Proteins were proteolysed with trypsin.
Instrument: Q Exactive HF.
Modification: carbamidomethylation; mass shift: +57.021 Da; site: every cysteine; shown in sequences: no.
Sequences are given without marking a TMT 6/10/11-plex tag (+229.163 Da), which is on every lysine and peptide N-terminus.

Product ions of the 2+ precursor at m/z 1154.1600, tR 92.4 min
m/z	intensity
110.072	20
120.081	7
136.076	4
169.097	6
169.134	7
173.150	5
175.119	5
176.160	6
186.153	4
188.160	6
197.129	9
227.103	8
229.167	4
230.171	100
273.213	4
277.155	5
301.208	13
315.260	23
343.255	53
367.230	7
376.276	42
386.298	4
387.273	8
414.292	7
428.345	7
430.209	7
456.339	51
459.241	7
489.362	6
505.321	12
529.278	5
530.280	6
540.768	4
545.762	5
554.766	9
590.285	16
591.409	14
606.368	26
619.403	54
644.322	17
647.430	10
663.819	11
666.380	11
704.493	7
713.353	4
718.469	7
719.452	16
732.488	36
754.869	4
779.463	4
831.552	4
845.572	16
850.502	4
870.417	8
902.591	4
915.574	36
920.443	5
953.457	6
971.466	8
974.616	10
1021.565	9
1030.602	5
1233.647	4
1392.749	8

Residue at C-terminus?
K, that is, lysine.

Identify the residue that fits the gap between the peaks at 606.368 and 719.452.
The residue matching the gap of 113.084 is leucine or isoleucine (L/I), residue mass 113.084.

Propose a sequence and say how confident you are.
LLYLLESTDDPVITEK
Reliability: very strong

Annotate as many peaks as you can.
y1 376.28
y2 505.32
y3 606.37
y4 719.45
y6 915.57
y7 1030.60
b1 343.26
b2 456.34
b3 619.40
b4 732.49
b5 845.57
b6 974.62
b10 1392.75
a1 315.26
a2 428.35
a3 591.41
a4 704.49
int PV-CO 169.13
int PV 197.13
int LY 277.16
Y immonium 136.08
intact tag 230.17

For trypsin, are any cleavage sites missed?
None.

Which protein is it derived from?
Armadillo repeat-containing protein 10 (Armc10, Q9D0L7), residues 64 to 79.

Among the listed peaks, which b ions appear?
b1, b2, b3, b4, b5, b6 and b10.